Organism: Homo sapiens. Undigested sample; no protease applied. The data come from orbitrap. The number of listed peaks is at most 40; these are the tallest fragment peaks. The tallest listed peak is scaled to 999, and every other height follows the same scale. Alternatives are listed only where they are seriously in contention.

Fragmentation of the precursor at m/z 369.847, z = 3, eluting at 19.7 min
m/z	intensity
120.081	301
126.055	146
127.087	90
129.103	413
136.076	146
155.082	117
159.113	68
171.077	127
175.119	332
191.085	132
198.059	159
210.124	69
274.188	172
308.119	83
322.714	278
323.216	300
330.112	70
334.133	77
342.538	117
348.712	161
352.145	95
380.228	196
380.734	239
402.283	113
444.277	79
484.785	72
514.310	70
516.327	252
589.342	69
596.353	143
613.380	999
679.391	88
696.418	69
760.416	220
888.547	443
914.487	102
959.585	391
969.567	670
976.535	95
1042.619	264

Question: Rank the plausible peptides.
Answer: ESMM(ox)PNKVR
Certainty: 99%

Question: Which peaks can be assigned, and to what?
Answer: 175.119 is y1+, 274.188 is y2+, 402.283 is y3+, 516.327 is y4+, 613.380 is y5+, 760.416 is y6+, 596.353 is y5-NH3+, 696.418 is y6-CH4SO+, 914.487 is y8-CH4SO+, 330.112 is b3-H2O+

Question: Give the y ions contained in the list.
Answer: y1, y2, y3, y4, y5 and y6.

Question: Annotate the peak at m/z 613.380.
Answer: m/z 613.380: y5+, the last 5 residues (PNKVR), charge 1+.

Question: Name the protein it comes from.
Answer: Double-stranded RNA-specific adenosine deaminase (ADAR, P55265), residues 706 to 714.

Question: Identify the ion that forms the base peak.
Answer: For m/z 613.380, the assignment is y5+: the last 5 residues (PNKVR), charge 1+.